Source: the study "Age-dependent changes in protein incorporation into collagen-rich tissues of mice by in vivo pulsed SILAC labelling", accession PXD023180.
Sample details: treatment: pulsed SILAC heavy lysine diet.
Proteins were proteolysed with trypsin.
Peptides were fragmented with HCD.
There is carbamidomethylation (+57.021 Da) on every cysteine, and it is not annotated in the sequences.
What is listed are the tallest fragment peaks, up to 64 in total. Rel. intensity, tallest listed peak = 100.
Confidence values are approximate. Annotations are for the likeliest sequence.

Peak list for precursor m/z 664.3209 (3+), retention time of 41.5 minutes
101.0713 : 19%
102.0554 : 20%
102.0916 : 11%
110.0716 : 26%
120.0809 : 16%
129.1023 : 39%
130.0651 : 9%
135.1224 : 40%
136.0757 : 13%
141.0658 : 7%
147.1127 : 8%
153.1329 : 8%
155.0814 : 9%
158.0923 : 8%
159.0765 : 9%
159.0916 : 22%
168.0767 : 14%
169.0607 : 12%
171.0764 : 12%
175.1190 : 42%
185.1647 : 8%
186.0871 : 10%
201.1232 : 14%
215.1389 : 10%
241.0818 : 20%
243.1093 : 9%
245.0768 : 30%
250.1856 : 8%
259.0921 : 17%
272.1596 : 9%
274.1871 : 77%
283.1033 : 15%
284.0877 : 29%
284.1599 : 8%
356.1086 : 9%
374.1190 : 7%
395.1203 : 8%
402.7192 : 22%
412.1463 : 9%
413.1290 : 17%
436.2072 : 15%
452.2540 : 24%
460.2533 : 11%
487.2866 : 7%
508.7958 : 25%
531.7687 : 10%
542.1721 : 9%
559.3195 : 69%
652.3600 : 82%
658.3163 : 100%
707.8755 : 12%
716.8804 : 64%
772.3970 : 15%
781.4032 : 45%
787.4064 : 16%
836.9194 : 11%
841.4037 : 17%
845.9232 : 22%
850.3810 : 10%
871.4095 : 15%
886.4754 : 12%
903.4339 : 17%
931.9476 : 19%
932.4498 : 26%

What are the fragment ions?
  175.1190 y1 +R
  274.1871 y2 +V
  460.2533 y4 +GE
  402.7192 y7^2+ +STR
  452.2540 y8^2+ +V
  508.7958 y9^2+ +I
  559.3195 y10^2+ +T
  652.3600 y11^2+ +W
  716.8804 y12^2+ +E
  781.4032 y13^2+ +E
  845.9232 y14^2+ +E
  903.4339 y15^2+ +D
  931.9476 y16^2+ +G
  186.0871 b2 +QG
  787.4064 y7-NH3
  886.4754 y8-NH3
  707.8755 y12-H2O^2+
  772.3970 y13-H2O^2+
  836.9194 y14-H2O^2+
  168.0767 b2-H2O
  169.0607 b2-NH3
  283.1033 b3-H2O
  284.0877 b3-NH3
  412.1463 b4-H2O
  413.1290 b4-NH3
  542.1721 b5-NH3
  850.3810 b15-H2O^2+
  101.0713 a1
  158.0923 a2
  658.3163 precursor-H2O^3+
  215.1389 int(TI)
  241.0818 int(EE-H2O)
  245.0768 int(DE)
  259.0921 int(EE)
  356.1086 int(DEE-H2O)
  374.1190 int(DEE)
  102.0554 immonium E
  159.0916 immonium W
  932.4498 y16^2+ isotope

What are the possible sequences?
QGDEEEWTIVSTRGEVR (near certain)

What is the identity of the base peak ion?
Ion: precursor-H2O^3+. m/z: 658.3163. Corresponds to the whole peptide after loss of water.

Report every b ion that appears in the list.
b2.

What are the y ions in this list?
y1, y2, y4, y7, y8, y9, y10, y11, y12, y13, y14, y15 and y16.